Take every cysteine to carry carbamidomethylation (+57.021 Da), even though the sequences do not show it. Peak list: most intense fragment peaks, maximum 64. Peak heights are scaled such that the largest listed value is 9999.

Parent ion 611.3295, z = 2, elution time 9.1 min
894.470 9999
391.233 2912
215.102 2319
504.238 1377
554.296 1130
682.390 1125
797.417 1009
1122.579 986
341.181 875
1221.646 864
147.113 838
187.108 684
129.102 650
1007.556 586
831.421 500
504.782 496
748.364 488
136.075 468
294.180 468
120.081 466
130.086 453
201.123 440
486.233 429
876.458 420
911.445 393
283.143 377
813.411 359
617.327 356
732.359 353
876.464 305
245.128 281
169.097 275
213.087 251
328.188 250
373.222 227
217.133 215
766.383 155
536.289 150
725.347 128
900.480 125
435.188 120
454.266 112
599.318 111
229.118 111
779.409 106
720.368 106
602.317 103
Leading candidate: VDLPDKYPFK, 99%
Modified residues: none | Chemical formula: C59H88N12O16 | Calculated monoisotopic mass: 1220.6441 Da | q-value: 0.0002 | Observed mass: 1220.644 Da | Residues the ladder does not order: none
Annotated peaks:
147.113: y1
294.180: y2
391.233: y3
554.296: y4
682.390: y5
797.417: y6
894.470: y7
1007.556: y8
1122.579: y9
215.102: b2
328.188: b3
831.421: b7
129.102: y1-H2O
130.086: y1-NH3
373.222: y3-H2O
536.289: y4-H2O
779.409: y6-H2O
876.464: y7-H2O
813.411: b7-H2O
911.445: b8-NH3
187.108: a2
602.317: precursor-H2O++
1221.646: precursor
201.123: int. DL-CO
213.087: int. PD
217.133: int. PF-CO
229.118: int. DL
245.128: int. PF
341.181: int. PDK
454.266: int. LPDK
748.364: int. PDKYPF
120.081: F immonium
136.075: Y immonium

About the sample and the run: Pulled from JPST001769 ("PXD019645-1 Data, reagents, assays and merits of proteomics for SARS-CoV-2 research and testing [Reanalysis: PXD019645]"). Enzyme used for proteolysis: trypsin. Acquisition instrument: Orbitrap Fusion Lumos.